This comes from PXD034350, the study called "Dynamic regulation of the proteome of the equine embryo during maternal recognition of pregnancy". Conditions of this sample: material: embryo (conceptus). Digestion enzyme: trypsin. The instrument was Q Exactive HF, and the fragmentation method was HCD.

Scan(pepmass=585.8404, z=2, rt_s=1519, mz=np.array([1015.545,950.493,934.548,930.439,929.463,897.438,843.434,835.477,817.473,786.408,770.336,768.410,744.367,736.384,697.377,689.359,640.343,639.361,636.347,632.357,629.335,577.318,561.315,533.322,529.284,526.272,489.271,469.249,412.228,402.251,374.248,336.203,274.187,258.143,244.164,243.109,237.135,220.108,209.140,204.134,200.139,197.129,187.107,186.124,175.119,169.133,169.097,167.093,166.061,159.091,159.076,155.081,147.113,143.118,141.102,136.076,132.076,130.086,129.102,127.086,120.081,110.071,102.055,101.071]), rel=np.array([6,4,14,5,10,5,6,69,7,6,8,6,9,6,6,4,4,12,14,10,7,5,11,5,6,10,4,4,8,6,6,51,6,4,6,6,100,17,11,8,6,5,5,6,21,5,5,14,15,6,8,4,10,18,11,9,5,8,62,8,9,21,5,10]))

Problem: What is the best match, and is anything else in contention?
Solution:
* VHVPVIGGHAGK, 0.99

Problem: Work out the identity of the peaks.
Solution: 147.113 y1 | 204.134 y2 | 412.228 y4 | 469.249 y5 | 526.272 y6 | 639.361 y7 | 835.477 y9 | 934.548 y10 | 237.135 b2 | 336.203 b3 | 129.102 y1-H2O | 130.086 y1-NH3 | 186.124 y2-H2O | 187.107 y2-NH3 | 258.143 y3-NH3 | 209.140 a2 | 169.133 internal VP-CO | 197.129 internal VP | 561.315 internal PVIGGH | 110.071 immonium H